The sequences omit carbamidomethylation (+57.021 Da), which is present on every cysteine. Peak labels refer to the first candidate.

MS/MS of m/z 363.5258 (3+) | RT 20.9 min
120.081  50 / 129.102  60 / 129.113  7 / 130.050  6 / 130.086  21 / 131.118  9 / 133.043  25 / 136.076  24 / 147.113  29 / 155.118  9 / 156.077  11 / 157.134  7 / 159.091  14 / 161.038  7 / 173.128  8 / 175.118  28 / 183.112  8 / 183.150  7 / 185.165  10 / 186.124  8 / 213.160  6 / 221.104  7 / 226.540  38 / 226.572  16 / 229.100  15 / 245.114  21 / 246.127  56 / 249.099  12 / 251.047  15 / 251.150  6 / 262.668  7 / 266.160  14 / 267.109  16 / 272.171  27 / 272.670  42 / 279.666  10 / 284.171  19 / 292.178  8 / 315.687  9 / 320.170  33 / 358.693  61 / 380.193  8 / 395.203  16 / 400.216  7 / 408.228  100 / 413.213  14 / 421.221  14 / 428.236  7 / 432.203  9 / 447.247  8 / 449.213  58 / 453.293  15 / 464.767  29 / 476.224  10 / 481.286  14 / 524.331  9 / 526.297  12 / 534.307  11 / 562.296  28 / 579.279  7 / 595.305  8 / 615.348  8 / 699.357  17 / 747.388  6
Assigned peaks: y1 = 175.118, y4^2+ = 272.670, y6^2+ = 358.693, y7^2+ = 408.228, y8^2+ = 464.767, y3-17 = 428.236, y6-17 = 699.357, b8-17^2+ = 449.213, a1 = 133.043, a2 = 246.127, imm(R) = 129.113
Possible identities: {"CLVGDVNRR": "secure"}
Elemental formula: C43H77N17O14S
Calculated mass: 1087.5557 Da
Precursor error: -0.1 ppm
Backbone bonds with an ion: 5 of 8
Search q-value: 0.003
Protein match: NADH-quinone oxidoreductase subunit NuoF (CBS1_03025, A0ABX5QR58)
Protein positions: 345-353
Taxon: Fervidobacterium changbaicum
Specificity: one end was not made by the enzyme

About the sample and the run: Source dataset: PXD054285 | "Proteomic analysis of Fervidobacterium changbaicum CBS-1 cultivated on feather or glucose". organism=Fervidobacterium changbaicum. Conditions of this sample: strain: CBS-1; genome: CP026721. Proteins were digested with trypsin. Instrument used: Orbitrap Exploris 480.